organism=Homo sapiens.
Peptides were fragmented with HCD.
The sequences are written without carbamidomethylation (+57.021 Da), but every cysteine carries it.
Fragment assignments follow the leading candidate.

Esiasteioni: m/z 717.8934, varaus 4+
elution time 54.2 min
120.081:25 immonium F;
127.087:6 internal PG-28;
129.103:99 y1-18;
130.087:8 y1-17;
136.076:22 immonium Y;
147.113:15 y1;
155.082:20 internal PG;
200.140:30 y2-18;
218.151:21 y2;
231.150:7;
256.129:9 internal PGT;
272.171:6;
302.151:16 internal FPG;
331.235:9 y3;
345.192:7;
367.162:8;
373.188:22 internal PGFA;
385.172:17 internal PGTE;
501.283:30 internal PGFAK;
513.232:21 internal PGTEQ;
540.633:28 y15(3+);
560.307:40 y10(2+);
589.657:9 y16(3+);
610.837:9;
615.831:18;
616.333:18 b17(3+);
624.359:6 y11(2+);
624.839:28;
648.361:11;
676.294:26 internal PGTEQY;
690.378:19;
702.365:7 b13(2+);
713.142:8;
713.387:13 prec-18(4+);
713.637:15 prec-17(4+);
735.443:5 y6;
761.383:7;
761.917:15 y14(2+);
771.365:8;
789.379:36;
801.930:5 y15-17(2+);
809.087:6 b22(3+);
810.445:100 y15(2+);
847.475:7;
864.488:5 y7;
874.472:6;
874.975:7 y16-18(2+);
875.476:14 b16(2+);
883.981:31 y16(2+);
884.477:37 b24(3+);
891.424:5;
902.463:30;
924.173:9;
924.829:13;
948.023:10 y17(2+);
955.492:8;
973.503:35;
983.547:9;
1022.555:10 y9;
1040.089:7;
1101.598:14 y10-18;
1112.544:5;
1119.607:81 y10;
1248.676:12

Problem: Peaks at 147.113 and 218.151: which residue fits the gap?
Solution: For a gap of 71.038, the match is alanine (A), with residue mass 71.037.

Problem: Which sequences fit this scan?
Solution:
1. SSSM(ox)KIPLNKFPGFAKPGTEQYLLAK - high

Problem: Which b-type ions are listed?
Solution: b13, b16, b17, b22 and b24.

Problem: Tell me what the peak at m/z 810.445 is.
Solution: At m/z 810.445: y15(2+), corresponding to the last 15 residues (PGFAKPGTEQYLLAK), charge 2+.

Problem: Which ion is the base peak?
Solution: The ion y15(2+) accounts for m/z 810.445: the last 15 residues (PGFAKPGTEQYLLAK), charge 2+.

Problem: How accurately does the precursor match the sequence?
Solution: Error +6.6 ppm vs. calculated m/z 717.8887.